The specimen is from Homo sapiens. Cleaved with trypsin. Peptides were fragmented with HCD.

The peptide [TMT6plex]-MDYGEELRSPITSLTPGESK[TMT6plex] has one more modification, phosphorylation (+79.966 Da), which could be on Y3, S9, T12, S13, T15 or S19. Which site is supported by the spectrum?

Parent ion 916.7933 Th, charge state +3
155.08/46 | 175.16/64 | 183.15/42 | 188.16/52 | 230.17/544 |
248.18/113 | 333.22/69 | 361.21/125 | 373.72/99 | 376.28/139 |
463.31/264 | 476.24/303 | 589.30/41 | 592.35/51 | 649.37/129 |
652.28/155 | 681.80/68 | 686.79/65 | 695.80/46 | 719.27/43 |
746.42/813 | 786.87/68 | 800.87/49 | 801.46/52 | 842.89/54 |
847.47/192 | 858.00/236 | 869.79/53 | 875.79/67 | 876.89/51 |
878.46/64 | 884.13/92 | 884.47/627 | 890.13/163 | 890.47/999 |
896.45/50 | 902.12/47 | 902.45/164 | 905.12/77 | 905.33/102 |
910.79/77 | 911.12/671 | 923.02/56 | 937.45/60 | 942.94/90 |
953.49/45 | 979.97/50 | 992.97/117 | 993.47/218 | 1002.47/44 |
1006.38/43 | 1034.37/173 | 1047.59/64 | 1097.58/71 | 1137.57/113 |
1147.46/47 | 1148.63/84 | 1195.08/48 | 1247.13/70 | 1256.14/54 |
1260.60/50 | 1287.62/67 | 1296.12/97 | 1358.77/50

The modified residue is Y3: [TMT6plex]-MDY[Phospho]GEELRSPITSLTPGESK[TMT6plex]. A modification at Y3 accounts for b8++ at 652.28, y14++ at 858.00 and b6 at 1034.37, whereas one at S9 does not. Agreement with b8++ at 652.28, y14++ at 858.00 and b6 at 1034.37 is found for Y3 but not for T12. It is Y3, and not S13, that fits b8++ at 652.28, y14++ at 858.00 and b6 at 1034.37.

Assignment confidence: very high
Identified fragments: y5 746.42, precursor-NH3+++ 911.12, intact tag 230.17, b2 476.24, y2 463.31, y14++ 858.00, b15-H2O++ isotope 993.47, y6 847.47, b6 1034.37, b8++ 652.28, y1 376.28, y4 649.37, b1 361.21, b15-H2O++ 992.97, b5 905.33, y5++ 373.72, precursor-H3PO4+++ 884.13, b14-NH3++ 942.94, y9 1148.63, precursor-H2O+++ 910.79, a1 333.22, b9-H2O++ 686.79, y8 1047.59, y13++ 801.46, y3 592.35, y11 1358.77, b11++ 800.87, b7 1147.46, b9++ 695.80, internal-PG 155.08, b3 719.27, a6 1006.38